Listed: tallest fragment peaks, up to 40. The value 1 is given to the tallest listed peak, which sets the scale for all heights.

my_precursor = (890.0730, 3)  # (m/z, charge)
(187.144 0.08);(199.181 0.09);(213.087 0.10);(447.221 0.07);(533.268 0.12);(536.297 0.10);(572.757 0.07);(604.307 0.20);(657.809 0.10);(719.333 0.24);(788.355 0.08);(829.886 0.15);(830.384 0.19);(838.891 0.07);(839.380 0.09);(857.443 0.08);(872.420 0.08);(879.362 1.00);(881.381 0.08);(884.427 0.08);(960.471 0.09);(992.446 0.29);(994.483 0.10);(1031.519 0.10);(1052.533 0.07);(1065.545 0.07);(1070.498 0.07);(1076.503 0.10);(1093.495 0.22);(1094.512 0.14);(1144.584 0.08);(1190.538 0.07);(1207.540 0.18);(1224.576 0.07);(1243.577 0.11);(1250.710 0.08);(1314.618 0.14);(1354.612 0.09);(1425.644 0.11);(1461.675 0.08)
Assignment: YGPAELNDHFVAFNTIC(+57.02)DATQER, 99%
Monoisotopic mass: 2667.2024 Da | Mass error: -1.9 ppm | Share of listed intensity explained: 65%
Assigned peaks: 533.268 y4; 604.307 y5; 719.333 y6; 879.362 y7; 992.446 y8; 1093.495 y9; 1207.540 y10; 1354.612 y11; 1425.644 y12; 1224.576 y21++; 572.757 b10++; 1243.577 b11; 1314.618 b12; 657.809 b12++; 1461.675 b13; 838.891 b15++; 829.886 b15-H2O++; 830.384 b15-NH3++

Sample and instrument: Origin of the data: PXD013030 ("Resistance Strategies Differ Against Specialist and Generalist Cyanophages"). Experimental condition: organism: Synechococcus; treatment: cyanophage infection. Digested with trypsin. Instrument = Q Exactive; fragmentation = HCD.